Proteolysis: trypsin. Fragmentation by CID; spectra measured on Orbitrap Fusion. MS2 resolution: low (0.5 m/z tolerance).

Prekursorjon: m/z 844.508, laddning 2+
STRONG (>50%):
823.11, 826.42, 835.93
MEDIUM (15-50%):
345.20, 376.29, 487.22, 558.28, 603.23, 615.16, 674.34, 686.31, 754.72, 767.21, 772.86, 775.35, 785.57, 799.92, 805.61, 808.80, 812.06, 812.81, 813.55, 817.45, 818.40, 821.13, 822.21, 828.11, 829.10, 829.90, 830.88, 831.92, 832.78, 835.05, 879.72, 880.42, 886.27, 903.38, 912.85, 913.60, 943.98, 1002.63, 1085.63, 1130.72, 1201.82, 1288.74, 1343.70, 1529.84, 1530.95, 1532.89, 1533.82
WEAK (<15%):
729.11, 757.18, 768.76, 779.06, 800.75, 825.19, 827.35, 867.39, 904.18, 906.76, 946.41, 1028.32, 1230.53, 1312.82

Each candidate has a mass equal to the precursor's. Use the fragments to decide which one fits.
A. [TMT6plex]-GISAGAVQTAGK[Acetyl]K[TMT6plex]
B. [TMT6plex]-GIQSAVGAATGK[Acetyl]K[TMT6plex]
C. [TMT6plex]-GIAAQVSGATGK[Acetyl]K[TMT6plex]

The peptide is [TMT6plex]-GISAGAVQTAGK[Acetyl]K[TMT6plex] (A). Count of matched b and y ions: 17 for A, 12 for B and 8 for C.

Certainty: 99%
Identified fragments: y(1) = 376.29; y(3) = 603.23; y(4) = 674.34; y(5) = 775.35; y(6) = 903.38; y(7) = 1002.63; y(9) = 1130.72; y(10) = 1201.82; y(11) = 1288.74; b(3) = 487.22; b(4) = 558.28; b(5) = 615.16; b(6) = 686.31; b(7) = 785.57; b(8) = 913.60; b(10) = 1085.63; b(12) = 1312.82; parent-H2O++ = 835.93; y(6) isotope = 904.18